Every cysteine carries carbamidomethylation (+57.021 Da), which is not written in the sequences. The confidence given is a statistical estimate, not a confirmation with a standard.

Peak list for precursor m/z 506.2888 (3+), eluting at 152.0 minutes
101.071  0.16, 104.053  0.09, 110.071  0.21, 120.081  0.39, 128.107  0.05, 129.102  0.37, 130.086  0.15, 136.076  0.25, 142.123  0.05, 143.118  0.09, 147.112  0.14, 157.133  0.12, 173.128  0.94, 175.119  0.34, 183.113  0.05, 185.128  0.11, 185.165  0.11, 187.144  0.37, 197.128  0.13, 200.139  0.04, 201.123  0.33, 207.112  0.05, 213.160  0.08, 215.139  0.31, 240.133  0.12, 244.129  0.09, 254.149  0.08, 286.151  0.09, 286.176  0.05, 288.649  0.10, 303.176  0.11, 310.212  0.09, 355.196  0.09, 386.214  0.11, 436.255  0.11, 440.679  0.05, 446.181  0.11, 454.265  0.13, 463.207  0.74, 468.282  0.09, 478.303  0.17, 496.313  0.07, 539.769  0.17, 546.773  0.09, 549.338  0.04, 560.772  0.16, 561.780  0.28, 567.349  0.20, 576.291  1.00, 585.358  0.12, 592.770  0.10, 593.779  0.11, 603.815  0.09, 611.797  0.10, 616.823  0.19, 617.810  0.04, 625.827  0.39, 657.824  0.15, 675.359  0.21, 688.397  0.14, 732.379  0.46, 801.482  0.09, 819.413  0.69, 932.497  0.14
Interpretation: ITLASVLSGVICQR, probability 0.99
Modified residues: only the fixed ones | Molecular formula: C65H117N19O20S | Calculated monoisotopic mass: 1515.8443 Da | Error: +0.2 ppm | Intensity explained: 60%
Fragment ions: 101.07 (Q immonium); 157.13 (internal-LA-CO); 173.13 (internal-LS-CO); 175.12 (y1); 183.11 (internal-LS-H2O); 185.13 (internal-LA); 185.17 (internal-VL-CO); 187.14 (a2); 197.13 (b2-H2O); 201.12 (internal-LS); 213.16 (internal-VL); 215.14 (b2); 244.13 (internal-SGV); 286.15 (y2-NH3); 286.18 (internal-TLA); 288.65 (y4^2+); 303.18 (y2); 310.21 (b3-H2O); 446.18 (y3-NH3); 463.21 (y3); 468.28 (b5-H2O); 567.35 (b6-H2O); 576.29 (y4); 585.36 (b6); 675.36 (y5); 732.38 (y6); 819.41 (y7); 932.50 (y8)

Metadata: Recorded for this sample: organism: microbial mat metagenome (Epsilon- and Gammaproteobacteria); material: filamentous microbial biofilm; setting: shallow-water marine gas vent, about 3 m depth; extract: total protein, Laemmli buffer and urea, in-gel trypsin digest; method: label-free nanoLC-MS/MS, C18, Q Exactive HF, data-dependent acquisition. Digestion enzyme: trypsin.